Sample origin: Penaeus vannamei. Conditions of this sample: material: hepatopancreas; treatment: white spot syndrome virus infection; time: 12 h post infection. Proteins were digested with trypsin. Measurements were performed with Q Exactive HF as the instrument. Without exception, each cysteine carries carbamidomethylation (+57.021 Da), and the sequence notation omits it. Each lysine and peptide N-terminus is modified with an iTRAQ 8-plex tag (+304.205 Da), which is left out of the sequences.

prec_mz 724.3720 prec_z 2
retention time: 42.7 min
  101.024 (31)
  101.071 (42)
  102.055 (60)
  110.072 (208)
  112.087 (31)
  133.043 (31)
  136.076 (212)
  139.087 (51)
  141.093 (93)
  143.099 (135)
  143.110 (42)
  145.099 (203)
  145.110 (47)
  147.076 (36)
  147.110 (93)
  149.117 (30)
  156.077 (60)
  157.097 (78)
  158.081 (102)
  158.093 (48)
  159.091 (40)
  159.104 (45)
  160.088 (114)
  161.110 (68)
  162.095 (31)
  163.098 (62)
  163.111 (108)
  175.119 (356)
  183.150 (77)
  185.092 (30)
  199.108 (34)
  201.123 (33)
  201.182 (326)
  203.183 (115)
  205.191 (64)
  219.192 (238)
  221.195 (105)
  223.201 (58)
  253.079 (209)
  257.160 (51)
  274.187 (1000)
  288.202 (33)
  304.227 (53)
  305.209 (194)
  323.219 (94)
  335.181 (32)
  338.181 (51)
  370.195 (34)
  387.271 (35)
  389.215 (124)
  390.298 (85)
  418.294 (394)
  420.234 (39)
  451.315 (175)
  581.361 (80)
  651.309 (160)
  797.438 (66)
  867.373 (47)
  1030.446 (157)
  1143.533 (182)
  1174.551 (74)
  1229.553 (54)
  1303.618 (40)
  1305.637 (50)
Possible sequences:
* IYTDFDDVR	99%
Modifications: only the fixed ones
Molecular formula: C58[13C]7H98N15[15N]O21
Theoretical neutral mass: 1446.7298 Da
Precursor mass error: -0.2 ppm
Bonds covered: 6 of 8
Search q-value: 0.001
Observed mass: 1446.729 Da
Fragment ions: y1 at 175.119; y2 at 274.187; y3 at 389.215; y5 at 651.309; y7 at 867.373; y8 at 1030.446; b1 at 418.294; b2 at 581.361; b4 at 797.438; b7 at 1174.551; y1-NH3 at 158.093; y2-NH3 at 257.160; a1 at 390.298; immonium R-NH3 at 112.087; immonium Y at 136.076